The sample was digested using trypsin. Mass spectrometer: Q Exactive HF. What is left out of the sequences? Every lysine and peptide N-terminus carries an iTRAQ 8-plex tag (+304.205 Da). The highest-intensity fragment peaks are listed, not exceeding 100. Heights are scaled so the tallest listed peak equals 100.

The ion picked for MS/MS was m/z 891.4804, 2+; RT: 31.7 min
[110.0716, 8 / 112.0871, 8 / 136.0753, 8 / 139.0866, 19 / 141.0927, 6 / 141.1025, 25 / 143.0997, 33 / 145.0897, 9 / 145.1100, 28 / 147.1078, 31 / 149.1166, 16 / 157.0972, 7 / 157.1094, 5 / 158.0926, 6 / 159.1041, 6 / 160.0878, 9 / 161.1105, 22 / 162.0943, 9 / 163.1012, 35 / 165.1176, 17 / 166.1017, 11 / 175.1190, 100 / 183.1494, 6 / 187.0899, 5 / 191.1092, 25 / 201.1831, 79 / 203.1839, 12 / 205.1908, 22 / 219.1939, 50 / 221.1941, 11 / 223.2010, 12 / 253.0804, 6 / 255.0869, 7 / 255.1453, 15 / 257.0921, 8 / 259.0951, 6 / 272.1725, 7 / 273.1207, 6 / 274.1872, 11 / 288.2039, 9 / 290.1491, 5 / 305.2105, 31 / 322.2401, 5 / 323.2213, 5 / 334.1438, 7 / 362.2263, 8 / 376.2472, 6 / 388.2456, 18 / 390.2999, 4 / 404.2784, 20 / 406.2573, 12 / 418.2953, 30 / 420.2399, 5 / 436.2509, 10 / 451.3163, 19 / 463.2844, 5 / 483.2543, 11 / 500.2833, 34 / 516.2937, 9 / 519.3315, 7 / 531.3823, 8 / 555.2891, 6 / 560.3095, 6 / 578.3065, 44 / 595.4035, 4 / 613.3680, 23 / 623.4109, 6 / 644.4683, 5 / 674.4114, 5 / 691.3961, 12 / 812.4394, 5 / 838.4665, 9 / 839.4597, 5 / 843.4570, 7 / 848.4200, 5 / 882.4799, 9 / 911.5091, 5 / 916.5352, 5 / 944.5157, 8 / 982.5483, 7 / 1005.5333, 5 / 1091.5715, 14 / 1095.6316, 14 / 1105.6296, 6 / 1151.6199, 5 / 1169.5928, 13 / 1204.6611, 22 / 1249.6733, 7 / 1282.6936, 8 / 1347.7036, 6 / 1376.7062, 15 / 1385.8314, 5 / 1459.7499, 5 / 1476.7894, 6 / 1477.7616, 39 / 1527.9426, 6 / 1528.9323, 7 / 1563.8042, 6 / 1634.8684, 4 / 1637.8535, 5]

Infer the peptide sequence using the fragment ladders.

For precursor m/z 891.4804 and charge 2+: neutral mass 1780.946 Da.

y-ion series, C-terminus onward, starting at 19.018 (water plus a proton):
y1 175.1190: +156.1012 = R
y2 290.1491: +115.0301 = D
y4 500.2833: +210.1342 = a gap that could be L/I + P
y5 613.3680: +113.0847 = L/I
y7 843.4570: +230.0890 = a gap that could be E + T, or M + V
y8 944.5157: +101.0587 = T
y9 1091.5715: +147.0558 = F
y10 1204.6611: +113.0896 = L/I
y12 1376.7062: +172.0451 = a gap that could be D + G
How far from the last y ion to MH+? 405.25 = T with the terminal +304.21

The b series is read from the N-terminus and starts from a proton (1.007):
b1 406.2573: +405.2500 = T with the terminal +304.21
b2 463.2844: +57.0271 = G
b3 578.3065: +115.0221 = D
b4 691.3961: +113.0896 = L/I
b5 838.4665: +147.0704 = F
b? 1169.5928: +331.1263 = residues left unassigned
b? 1282.6936: +113.1008 = L/I

The steps fix TGDLFT[230.0890 Da]L[210.1342 Da]DR, where a mass stands for residues that they leave open. Any L could be I.

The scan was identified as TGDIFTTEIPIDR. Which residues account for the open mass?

230.0890 = TE (calculated 230.090)
210.1342 = PI (calculated 210.137)
Whole peptide: calculated 1780.951 Da, measured 1780.946.

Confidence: near certain, 99%
Ion assignments:
y1 175.12
y2 290.15
y4 500.28
y5 613.37
y7 843.46
y8 944.52
y9 1091.57
y10 1204.66
y12 1376.71
b1 406.26
b2 463.28
b3 578.31
b4 691.40
b5 838.47
b8 1169.59
b9 1282.69
y1-H2O 157.11
y1-NH3 158.09
y2-NH3 273.12
y4-NH3 483.25
parent-H2O++ 882.48
immonium R-NH3 112.09
tag ion 305.21